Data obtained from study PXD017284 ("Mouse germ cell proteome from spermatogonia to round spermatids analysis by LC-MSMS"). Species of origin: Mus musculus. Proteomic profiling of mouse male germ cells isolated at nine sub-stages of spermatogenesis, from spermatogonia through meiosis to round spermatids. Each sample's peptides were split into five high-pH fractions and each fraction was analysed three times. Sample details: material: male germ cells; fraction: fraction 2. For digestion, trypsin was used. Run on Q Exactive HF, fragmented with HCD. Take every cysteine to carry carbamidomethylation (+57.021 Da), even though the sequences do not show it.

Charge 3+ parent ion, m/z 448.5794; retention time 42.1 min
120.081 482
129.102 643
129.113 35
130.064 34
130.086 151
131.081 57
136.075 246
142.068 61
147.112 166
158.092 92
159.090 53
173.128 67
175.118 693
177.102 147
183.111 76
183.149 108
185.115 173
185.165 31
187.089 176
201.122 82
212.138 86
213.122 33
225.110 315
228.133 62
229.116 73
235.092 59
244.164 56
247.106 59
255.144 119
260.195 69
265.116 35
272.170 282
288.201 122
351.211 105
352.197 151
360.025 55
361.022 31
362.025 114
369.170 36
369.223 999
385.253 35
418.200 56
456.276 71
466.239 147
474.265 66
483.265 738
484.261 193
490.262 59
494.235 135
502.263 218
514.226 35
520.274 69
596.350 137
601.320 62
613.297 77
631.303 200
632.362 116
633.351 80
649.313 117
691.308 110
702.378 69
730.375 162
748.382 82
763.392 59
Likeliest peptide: EYKVEVLNPPR
Probability: 99%
Modified residues: none
Monoisotopic mass: 1342.7245 Da
Explained intensity: 53%
Bond coverage: 7 of 10
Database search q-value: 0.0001
Order taken from the database: E1-V4
Assigned peaks:
Imm-R 129.113
Imm-Y 136.075
y1-NH3 158.092
y1 175.118
y3²⁺ 185.115
int(VE-CO) 201.122
int(LN) 228.133
int(VE) 229.116
y2-NH3 255.144
a2 265.116
y2 272.170
y3-H2O 351.211
y3-NH3 352.197
y3 369.223
int(KVEV) 456.276
y4-NH3 466.239
y4 483.265
b4-H2O 502.263
b4 520.274
y5 596.350
b5-H2O 631.303
b5 649.313
b6-H2O 730.375
b6 748.382